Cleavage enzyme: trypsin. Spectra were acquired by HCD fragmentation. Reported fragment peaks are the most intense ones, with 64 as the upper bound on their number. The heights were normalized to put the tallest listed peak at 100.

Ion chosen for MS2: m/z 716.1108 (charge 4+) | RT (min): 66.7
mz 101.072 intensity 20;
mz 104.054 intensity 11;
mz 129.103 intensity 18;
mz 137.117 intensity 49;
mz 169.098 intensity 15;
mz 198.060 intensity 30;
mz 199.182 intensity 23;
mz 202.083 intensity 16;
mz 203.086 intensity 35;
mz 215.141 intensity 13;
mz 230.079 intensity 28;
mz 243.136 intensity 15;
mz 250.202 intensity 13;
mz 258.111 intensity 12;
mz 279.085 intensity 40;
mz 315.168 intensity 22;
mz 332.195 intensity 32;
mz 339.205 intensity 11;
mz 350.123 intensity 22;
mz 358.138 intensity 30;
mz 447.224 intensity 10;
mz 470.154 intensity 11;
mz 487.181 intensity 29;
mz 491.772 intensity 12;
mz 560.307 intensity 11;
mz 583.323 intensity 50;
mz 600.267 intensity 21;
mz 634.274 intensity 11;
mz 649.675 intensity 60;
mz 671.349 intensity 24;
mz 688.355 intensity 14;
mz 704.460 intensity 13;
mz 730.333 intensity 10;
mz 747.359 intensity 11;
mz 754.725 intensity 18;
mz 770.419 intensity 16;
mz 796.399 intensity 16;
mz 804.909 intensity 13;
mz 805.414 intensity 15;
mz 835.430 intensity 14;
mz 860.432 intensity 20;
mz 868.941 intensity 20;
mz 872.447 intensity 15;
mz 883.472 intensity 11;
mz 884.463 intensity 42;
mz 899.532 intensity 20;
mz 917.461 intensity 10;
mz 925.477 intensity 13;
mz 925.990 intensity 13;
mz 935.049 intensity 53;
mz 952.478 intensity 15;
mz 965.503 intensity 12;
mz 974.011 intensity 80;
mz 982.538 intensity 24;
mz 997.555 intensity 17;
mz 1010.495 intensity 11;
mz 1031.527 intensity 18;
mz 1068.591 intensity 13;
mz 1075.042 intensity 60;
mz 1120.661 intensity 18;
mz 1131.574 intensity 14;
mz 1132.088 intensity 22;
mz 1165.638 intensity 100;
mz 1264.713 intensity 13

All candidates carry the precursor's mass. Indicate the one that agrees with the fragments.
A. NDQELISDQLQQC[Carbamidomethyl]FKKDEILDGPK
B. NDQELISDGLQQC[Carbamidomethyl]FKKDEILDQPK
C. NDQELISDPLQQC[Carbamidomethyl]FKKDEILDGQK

Answer C: NDQELISDPLQQC[Carbamidomethyl]FKKDEILDGQK. Tally of matched b and y ions: 11 for A, 12 for B and 18 for C.

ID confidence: high, 99%
Fragment matches: imm Q (101.072), y1-H2O (129.103), a2 (202.083), int EL-CO (215.141), b2 (230.079), int EL (243.136), int QE (258.111), y3-NH3 (315.168), y3 (332.195), int PLQ (339.205), b3 (358.138), y4 (447.224), b4-NH3 (470.154), b4 (487.181), y5 (560.307), b5 (600.267), y16+++ (649.675), y19+++ (754.725), y13-NH3++ (796.399), y13++ (804.909), y13++ 13C (805.414), y21+++ (835.430), y14-NH3++ (860.432), y14++ (868.941), y8 (917.461), y15++ (925.477), y16-NH3++ (965.503), y16++ (974.011), y17++ (1031.527), y18++ (1075.042), y19++ (1131.574)